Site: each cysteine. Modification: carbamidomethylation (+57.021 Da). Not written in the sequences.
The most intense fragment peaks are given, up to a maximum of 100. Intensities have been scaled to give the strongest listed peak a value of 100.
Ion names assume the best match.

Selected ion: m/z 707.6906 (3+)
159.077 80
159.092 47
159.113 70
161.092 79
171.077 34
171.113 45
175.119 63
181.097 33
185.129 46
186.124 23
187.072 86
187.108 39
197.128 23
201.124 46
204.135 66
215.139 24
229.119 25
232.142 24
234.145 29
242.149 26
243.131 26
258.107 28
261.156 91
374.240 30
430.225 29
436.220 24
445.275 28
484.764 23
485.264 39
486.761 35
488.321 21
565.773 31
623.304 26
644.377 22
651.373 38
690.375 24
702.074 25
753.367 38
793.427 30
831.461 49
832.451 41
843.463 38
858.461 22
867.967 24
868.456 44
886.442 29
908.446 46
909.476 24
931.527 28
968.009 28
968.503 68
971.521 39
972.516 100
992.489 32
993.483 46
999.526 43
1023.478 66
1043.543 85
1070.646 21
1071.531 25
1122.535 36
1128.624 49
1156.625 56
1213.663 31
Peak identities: a2 (159.077), immonium W (159.092), y1 (175.119), b2 (187.072), b3 (258.107), y4 (488.321), y6 (793.427), y14²⁺ (867.967), b8 (886.442), y7 (908.446), y16²⁺ (968.009), b9 (999.526), y8 (1023.478), y9 (1122.535)
Interpretation: DAAEFRPVIVDDSW(diox)TVLR
Conf.: probable
Competing matches: -
PTMs: dioxidation on W14 | Chemical formula: C94H145N25O31 | Matched intensity: 24% | Protein: DUF934 domain-containing protein (Rmet_2815, Q1LJI8) | Species: Cupriavidus metallidurans | Neutral mass: 2120.050 Da | Stretches of unproven order: D1-A2, F5-V8, S13-W14, T15-L17

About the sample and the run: Biological source: Cupriavidus metallidurans CH34. Conditions of this sample: medium: Tris-buffered mineral salt medium with sodium gluconate. The peptides come from proteins digested with trypsin. Fragmentation: HCD; instrument: Orbitrap Exploris 480.